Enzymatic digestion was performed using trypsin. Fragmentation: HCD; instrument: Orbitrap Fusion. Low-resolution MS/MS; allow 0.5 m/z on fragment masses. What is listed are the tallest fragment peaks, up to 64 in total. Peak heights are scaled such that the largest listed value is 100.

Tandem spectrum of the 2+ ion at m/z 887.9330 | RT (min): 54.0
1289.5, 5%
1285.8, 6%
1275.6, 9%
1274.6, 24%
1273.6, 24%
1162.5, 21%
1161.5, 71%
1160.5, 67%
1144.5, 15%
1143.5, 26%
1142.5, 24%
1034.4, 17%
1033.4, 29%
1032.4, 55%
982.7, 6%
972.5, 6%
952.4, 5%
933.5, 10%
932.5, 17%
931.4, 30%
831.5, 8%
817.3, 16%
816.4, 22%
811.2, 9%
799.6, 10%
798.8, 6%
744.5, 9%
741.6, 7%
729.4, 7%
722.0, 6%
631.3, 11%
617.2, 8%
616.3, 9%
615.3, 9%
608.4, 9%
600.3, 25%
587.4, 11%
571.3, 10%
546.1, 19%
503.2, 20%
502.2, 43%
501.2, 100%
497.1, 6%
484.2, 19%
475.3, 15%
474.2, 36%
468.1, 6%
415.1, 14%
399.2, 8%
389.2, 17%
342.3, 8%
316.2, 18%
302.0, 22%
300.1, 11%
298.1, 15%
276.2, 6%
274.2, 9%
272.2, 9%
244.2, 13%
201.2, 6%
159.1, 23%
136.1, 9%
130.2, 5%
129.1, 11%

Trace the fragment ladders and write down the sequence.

The precursor, m/z 887.9330 with charge state 2+, has neutral mass 1773.851 Da.

y ladder (C-terminus first), start = water + proton (19.018):
y2 276.2: +257.2 = a gap, perhaps A + W, or E + K/Q, or R + T
y4 501.2: +225.0 = a gap, perhaps K/Q + P
y5 600.3: +99.1 = V
y6 729.4: +129.1 = E
y7 816.4: +87.0 = S
y8 931.4: +115.0 = D
y9 1032.4: +101.0 = T
y10 1160.5: +128.1 = K/Q
y11 1273.6: +113.1 = L/I
Intact peptide (MH+) less the final y ion: 501.3 = an unassigned stretch

b ions, from the N-terminus, starting at a proton (1.007):
b2 201.2: +200.2 = a gap, perhaps A + E, or C + P, or L/I + S, or T + V
b3 316.2: +115.0 = D
b5 615.3: +299.1 = a gap, perhaps L/I + W
b ion 1274.6: +659.3 = an unassigned stretch

Given the precursor mass, the b ion at 316.2 and the y ion at 1273.6 break bonds that are 186.1 apart: W

From these steps alone: <200.2>DWL(K/Q)TDSEV<225.0><257.2>. L stands for leucine or isoleucine, which have the same mass.

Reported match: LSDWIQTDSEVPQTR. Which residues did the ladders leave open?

Gap 200.2 -> LS (200.116)
Gap 225.0 -> PQ (225.111)
Gap 257.2 -> TR (257.149)
Its calculated mass is 1773.853 Da, and the precursor gives 1773.851.

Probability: 99%
Fragment ions:
- 159.1: immonium W
- 201.2: b2
- 276.2: y2
- 298.1: b3-H2O
- 316.2: b3
- 474.2: a4
- 484.2: b4-H2O or y4-NH3
- 501.2: y4
- 587.4: a5
- 600.3: y5
- 615.3: b5
- 729.4: y6
- 816.4: y7
- 831.5: y14(2+)
- 931.4: y8
- 932.5: y8 isotope
- 1032.4: y9
- 1033.4: y9 isotope
- 1142.5: y10-H2O
- 1143.5: y10-NH3
- 1144.5: y10-NH3 isotope
- 1160.5: y10
- 1273.6: y11
- 1274.6: b11
- 1275.6: b11 isotope